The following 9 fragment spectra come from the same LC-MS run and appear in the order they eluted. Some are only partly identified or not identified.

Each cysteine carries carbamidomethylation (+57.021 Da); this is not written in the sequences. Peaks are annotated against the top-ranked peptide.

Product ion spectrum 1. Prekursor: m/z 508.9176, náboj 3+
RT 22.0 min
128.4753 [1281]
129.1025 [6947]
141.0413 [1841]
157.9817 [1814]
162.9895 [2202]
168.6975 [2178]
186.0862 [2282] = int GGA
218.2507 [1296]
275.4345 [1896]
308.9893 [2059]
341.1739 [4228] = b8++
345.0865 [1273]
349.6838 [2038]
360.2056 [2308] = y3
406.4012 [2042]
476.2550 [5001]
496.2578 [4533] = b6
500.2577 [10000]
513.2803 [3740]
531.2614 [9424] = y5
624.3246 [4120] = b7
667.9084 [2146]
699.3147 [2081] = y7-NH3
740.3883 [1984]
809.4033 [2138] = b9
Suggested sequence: RPGGAGQGQGQGNGQR, probability 0.85; or anything else, probability 0.15
Mods: none; Theoretical neutral mass: 1523.7301 Da; Bond coverage: 6 of 15; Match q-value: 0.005; Measured neutral mass: 1523.731 Da

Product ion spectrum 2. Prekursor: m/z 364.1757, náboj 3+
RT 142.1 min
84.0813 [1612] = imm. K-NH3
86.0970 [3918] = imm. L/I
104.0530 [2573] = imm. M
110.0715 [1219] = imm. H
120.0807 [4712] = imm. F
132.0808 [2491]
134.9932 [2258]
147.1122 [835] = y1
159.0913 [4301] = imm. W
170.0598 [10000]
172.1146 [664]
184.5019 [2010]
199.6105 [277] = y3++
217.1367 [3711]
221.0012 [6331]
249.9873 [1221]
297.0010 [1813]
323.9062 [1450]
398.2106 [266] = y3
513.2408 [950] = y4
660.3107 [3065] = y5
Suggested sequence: WMLFDNHK, probability 0.98
Mods: none; Theoretical neutral mass: 1089.5066 Da; Bond coverage: 4 of 7; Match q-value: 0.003; Measured neutral mass: 1089.505 Da

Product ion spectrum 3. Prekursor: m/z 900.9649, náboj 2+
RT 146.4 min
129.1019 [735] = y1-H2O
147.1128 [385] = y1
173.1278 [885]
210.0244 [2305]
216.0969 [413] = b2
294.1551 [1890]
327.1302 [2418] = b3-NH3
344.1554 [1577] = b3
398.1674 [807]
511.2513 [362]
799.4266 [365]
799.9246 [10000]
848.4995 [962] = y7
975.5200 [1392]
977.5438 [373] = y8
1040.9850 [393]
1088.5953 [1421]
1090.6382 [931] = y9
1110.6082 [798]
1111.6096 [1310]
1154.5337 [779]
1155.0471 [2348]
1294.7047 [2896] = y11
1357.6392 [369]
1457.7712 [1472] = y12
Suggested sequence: TNQYGFLESPYRVVK, probability 0.99
Mods: none; Theoretical neutral mass: 1799.9206 Da; Bond coverage: 7 of 14; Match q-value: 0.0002; Measured neutral mass: 1799.915 Da

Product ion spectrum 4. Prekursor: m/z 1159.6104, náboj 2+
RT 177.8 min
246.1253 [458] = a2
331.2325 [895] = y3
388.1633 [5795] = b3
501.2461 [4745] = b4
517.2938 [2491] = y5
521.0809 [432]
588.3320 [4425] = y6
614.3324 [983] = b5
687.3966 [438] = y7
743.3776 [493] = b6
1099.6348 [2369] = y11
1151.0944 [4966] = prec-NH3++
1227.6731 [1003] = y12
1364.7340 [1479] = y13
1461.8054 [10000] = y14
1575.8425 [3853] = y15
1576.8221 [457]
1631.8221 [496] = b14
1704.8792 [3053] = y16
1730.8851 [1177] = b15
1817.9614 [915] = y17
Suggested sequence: CINLLENPHQGEILVAGEALK, probability 0.99
Mods: only the fixed ones; Theoretical neutral mass: 2317.2100 Da; Bond coverage: 12 of 20; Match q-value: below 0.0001; Measured neutral mass: 2317.206 Da

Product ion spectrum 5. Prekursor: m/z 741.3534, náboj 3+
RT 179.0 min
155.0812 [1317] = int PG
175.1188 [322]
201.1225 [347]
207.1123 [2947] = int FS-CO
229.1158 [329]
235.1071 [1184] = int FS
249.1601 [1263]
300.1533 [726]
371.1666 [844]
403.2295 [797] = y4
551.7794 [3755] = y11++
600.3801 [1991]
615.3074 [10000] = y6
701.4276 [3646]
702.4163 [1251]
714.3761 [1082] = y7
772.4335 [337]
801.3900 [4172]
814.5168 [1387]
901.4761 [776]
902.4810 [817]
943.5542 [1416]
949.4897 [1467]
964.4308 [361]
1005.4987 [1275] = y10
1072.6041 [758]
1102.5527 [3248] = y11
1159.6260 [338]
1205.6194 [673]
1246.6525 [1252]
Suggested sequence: GFVQCGVSDGLPGFSVPDAQGK, probability 0.60; or anything else, probability 0.40
Measured neutral mass: 2221.038 Da

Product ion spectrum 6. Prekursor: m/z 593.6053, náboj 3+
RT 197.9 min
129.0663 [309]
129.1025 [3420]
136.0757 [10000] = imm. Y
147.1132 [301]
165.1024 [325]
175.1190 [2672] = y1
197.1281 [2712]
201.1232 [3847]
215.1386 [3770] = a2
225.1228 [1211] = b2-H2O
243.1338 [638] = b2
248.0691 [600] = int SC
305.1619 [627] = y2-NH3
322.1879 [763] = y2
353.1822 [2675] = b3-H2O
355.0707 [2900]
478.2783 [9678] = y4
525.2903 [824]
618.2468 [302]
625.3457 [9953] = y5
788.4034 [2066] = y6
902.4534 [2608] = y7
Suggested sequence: ELQSCMQNYFGVFR, probability 0.99
Mods: only the fixed ones; Theoretical neutral mass: 1777.7916 Da; Bond coverage: 7 of 13; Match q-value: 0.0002; Measured neutral mass: 1777.794 Da

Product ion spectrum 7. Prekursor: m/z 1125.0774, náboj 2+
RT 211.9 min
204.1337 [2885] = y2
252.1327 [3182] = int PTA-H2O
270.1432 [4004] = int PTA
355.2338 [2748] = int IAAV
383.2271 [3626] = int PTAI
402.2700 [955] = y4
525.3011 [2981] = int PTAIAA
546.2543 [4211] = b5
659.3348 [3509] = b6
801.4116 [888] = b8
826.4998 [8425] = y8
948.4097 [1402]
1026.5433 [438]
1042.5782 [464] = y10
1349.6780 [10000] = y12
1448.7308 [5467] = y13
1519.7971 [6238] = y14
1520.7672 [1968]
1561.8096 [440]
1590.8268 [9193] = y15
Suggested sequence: FEPTAIAAVCFTDPEVVVVGK, probability 0.90
Mods: only the fixed ones; Theoretical neutral mass: 2248.1450 Da; Bond coverage: 9 of 20; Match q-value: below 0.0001; Measured neutral mass: 2248.140 Da

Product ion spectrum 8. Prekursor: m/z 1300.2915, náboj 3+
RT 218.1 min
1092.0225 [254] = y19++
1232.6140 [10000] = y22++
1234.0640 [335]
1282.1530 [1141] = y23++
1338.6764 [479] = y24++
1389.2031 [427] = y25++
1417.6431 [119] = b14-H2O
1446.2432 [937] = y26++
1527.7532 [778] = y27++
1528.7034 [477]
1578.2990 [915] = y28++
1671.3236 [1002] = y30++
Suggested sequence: SIGDGQGETYNTLVPAIENDRIYASDVNGEVFALDR, probability 0.90
Mods: none; Theoretical neutral mass: 3897.8657 Da; Bond coverage: 9 of 35; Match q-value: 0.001; Measured neutral mass: 3897.853 Da

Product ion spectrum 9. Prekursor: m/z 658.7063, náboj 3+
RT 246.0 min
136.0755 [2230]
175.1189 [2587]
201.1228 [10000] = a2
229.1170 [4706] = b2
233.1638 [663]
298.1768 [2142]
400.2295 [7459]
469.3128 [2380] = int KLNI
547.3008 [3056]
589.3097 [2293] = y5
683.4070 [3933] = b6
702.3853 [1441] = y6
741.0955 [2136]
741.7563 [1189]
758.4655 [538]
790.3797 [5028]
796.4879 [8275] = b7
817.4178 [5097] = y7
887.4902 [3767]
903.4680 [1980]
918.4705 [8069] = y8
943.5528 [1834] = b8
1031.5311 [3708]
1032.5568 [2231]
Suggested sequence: DIVKLNIFLTDLSHFAK, probability 0.99
Mods: none; Theoretical neutral mass: 1973.0986 Da; Bond coverage: 8 of 16; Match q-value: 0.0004; Measured neutral mass: 1973.097 Da

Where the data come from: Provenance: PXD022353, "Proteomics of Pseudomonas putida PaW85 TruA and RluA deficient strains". The sample is from Pseudomonas putida KT2440. Proteolysis was carried out with trypsin. Instrument used: LTQ Orbitrap XL.